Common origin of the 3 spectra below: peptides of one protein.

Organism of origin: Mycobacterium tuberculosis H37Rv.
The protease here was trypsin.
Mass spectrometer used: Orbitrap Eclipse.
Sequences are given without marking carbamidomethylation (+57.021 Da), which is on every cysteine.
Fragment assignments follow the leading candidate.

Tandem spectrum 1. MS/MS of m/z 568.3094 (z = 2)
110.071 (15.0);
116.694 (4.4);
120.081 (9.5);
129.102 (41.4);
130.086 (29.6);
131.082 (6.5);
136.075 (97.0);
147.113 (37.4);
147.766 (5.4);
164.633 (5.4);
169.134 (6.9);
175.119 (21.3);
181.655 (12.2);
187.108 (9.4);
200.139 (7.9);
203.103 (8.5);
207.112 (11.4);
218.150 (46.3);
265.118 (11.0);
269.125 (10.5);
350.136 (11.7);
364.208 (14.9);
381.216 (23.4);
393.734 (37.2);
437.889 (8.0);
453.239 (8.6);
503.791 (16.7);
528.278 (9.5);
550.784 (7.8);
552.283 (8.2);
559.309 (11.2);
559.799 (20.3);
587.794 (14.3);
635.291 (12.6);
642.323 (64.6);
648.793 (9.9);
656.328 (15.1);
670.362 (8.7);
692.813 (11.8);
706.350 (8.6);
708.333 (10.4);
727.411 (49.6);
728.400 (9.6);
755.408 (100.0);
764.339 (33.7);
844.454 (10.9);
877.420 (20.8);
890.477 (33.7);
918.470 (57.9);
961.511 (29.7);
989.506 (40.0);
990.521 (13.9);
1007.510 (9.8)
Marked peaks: 129.102: y1-H2O; 130.086: y1-NH3; 136.075: immonium Y; 147.113: y1; 200.139: y2-H2O; 218.150: y2; 269.125: b2-NH3; 381.216: y3; 503.791: y8^2; 528.278: b4; 559.309: precursor-H2O^2; 559.799: precursor-NH3^2; 642.323: b5; 727.411: a6; 755.408: b6; 890.477: a7; 918.470: b7; 961.511: a8; 989.506: b8
Peptide: ERIENIYAK, 99%

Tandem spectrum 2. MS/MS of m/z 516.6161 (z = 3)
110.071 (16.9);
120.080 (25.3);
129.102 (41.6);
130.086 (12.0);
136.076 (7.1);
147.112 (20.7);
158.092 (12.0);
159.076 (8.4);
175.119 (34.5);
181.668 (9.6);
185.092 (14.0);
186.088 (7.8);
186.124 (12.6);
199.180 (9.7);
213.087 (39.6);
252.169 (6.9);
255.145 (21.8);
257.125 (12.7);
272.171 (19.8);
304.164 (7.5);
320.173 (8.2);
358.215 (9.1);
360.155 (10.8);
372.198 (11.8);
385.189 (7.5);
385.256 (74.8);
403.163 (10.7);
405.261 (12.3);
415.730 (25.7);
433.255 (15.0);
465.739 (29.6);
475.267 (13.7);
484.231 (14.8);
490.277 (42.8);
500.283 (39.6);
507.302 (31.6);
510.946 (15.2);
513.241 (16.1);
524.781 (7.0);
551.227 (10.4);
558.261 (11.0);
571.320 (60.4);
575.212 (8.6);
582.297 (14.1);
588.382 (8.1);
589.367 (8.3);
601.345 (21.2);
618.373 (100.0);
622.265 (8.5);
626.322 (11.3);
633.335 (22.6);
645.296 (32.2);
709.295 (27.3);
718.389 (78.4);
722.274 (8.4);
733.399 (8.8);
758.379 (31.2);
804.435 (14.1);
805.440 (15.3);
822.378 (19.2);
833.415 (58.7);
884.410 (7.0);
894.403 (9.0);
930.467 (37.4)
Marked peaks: 120.080: immonium F; 136.076: immonium Y; 158.092: y1-NH3; 175.119: y1; 185.092: internal-PD-CO; 186.124: internal-GK; 213.087: internal-PD; 255.145: y2-NH3; 272.171: y2; 320.173: b2; 358.215: b6^2; 360.155: internal-PDF; 385.256: y3; 405.261: a3; 415.730: b7^2; 433.255: b3; 465.739: y8^2; 490.277: b4; 500.283: y4; 524.781: b9^2; 571.320: y5; 582.297: b10^2; 601.345: b5-NH3; 618.373: b5; 718.389: y6; 833.415: y7; 930.467: y8
Peptide: RYIGKPDFADLPR, 99%

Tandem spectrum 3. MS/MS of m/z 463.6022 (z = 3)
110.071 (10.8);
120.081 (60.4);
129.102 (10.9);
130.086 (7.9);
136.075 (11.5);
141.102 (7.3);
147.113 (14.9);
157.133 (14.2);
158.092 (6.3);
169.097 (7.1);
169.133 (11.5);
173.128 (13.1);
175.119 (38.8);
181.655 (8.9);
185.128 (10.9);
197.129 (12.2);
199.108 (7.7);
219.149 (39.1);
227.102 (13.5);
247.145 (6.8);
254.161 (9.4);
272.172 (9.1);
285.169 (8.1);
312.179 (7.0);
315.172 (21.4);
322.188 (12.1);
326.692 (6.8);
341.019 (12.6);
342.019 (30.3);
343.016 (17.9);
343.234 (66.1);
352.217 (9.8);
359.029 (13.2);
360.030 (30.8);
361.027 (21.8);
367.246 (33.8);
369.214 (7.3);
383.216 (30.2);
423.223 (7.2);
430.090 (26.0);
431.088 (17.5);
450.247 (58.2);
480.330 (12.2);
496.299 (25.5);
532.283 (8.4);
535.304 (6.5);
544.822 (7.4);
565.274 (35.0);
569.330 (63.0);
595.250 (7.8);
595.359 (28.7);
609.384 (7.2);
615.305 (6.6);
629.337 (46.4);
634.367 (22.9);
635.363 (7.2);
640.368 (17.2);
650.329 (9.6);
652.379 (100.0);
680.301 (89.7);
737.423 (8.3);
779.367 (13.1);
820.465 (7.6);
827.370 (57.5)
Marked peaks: 129.102: y1-H2O; 130.086: y1-NH3; 147.113: y1; 175.119: b3-H2O^2; 254.161: b2; 285.169: y5^2; 326.692: b6^2; 343.234: y3; 367.246: b3; 369.214: y7^2; 423.223: internal-PEPV; 480.330: b4; 569.330: y5; 595.359: b5; 634.367: b6-H2O; 640.368: y6; 652.379: b6; 737.423: y7; 820.465: b8
Peptide: RPLIDGPAPEPVK, 99%
Probable co-eluting peptide: ALHAAADELLAHR, 3+, precursor 463.25. Ions: 185.128: b2; 312.179: y2; 322.188: b3; 383.216: y3; 496.299: y4; 609.384: y5; 650.329: b7; 779.367: b8

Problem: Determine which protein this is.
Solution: Sulfite reductase [ferredoxin] (sir, P9WJ03).

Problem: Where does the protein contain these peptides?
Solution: ERIENIYAK (40-48), RYIGKPDFADLPR (194-206), RPLIDGPAPEPVK (314-326).

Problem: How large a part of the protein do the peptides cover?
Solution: Coverage by residue: 35 of 555 (6%).